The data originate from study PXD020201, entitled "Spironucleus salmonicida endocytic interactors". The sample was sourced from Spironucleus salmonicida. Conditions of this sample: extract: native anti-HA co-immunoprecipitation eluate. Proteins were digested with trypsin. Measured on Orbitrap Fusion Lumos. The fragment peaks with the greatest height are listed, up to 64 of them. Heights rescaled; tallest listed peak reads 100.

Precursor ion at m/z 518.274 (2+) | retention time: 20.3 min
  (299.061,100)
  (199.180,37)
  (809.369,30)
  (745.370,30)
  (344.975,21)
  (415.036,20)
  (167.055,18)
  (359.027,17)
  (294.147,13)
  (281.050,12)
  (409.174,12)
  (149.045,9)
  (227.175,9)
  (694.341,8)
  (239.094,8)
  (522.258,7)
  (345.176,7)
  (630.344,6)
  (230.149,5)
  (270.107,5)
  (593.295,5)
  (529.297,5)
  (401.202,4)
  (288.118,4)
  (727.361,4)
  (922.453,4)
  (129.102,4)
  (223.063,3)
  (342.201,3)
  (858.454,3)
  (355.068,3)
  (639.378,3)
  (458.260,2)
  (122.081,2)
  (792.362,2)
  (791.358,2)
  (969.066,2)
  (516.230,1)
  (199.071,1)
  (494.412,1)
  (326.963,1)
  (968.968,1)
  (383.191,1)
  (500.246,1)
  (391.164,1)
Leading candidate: LIDTAIDM[+15.9949]K
Match confidence: 0.99
Other possibilities: none found
Theoretical neutral mass: 1034.5318 Da | Intensity explained: 47% | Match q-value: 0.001 | From protein: ornithine carbamoyltransferase (SS50377_15405, V6LV86) | Position in protein: 23-31 | Order not shown by the fragments: M8-K9
Labelled peaks:
- 199.180: a(2)
- 809.369: y(7)
- 745.370: y(7)-64
- 294.147: y(2)
- 409.174: y(3)
- 227.175: b(2)
- 694.341: y(6)
- 522.258: y(4)
- 345.176: y(3)-64
- 630.344: y(6)-64
- 230.149: y(2)-64
- 270.107: DTA-18 internal
- 593.295: y(5)
- 529.297: y(5)-64
- 401.202: IDTA internal
- 288.118: DTA internal
- 922.453: y(8)
- 129.102: y(1)-18
- 342.201: b(3)
- 858.454: y(8)-64
- 458.260: y(4)-64
- 791.358: y(7)-18
- 391.164: y(3)-18